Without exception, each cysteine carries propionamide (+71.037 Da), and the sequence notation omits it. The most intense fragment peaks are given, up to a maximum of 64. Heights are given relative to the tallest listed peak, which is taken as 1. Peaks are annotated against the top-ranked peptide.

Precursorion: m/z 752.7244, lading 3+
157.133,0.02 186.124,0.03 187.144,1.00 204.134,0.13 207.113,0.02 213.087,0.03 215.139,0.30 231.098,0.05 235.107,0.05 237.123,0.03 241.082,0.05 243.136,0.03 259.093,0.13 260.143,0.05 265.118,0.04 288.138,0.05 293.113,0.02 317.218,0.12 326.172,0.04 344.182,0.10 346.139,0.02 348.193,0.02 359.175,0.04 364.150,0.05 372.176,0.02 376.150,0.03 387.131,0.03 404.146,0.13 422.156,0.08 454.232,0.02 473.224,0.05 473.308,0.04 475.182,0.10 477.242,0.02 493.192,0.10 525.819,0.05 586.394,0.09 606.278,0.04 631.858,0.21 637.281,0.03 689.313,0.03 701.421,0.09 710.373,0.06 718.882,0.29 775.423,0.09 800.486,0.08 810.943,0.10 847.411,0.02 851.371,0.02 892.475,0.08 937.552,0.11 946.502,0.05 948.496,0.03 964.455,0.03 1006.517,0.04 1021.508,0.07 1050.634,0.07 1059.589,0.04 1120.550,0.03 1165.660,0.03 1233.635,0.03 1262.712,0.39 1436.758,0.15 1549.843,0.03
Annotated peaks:
m/z 204.134: y2 +GK
m/z 317.218: y3 +L
m/z 473.308: y5 +GV
m/z 586.394: y6 +L
m/z 701.421: y7 +D
m/z 800.486: y8 +V
m/z 937.552: y9 +H
m/z 1050.634: y10 +L
m/z 525.819: y10++
m/z 1165.660: y11 +D
m/z 1262.712: y12 +P
m/z 631.858: y12++
m/z 1436.758: y13 +C
m/z 718.882: y13++
m/z 1549.843: y14 +I
m/z 775.423: y14++
m/z 810.943: y15++ +A
m/z 892.475: y16++ +Y
m/z 1021.508: y18++ +EE
m/z 215.139: b2 +TI
m/z 344.182: b3 +E
m/z 473.224: b4 +E
m/z 186.124: y2-H2O
m/z 710.373: y13-NH3++
m/z 326.172: b3-H2O
m/z 689.313: b6-H2O
m/z 187.144: a2
m/z 207.113: int(YA-CO)
m/z 213.087: int(PD)
m/z 231.098: int(EE-CO)
m/z 235.107: int(YA)
m/z 241.082: int(EE-H2O)
m/z 243.136: int(IE)
m/z 259.093: int(EE)
m/z 260.143: int(IC-CO)
m/z 265.118: int(EY-CO)
m/z 288.138: int(IC)
m/z 293.113: int(EY)
m/z 346.139: int(EYA-H2O)
m/z 348.193: int(YAI)
m/z 359.175: int(AIC)
m/z 364.150: int(EYA)
m/z 372.176: int(IEE)
m/z 387.131: int(CPD)
m/z 404.146: int(EEY-H2O)
m/z 422.156: int(EEY)
m/z 493.192: int(EEYA)
Peptide: TIEEYAICPDLHVDLGVLGK [secure, 99%]
Mods: only the fixed ones
Elemental formula: C101H162N24O32S
Monoisotopic mass: 2255.1508 Da
Matched intensity: 89%
Backbone bonds with an ion: 16 of 19
From protein: Phosphoglucomutase-1 (PGM1, Q08DP0)
Protein positions: 153-172
Order not fixed by the main ion series: T1-I2, G16-V17, G19-K20

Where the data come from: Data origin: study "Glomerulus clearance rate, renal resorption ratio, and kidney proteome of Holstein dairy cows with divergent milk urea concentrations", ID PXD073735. The sample was taken from Bos taurus. Recorded for this sample: strain: German Holstein; material: kidney cortex and medulla; medium: total mixed ration, 15% crude protein. The protease used was trypsin. Instrument | Q Exactive HF.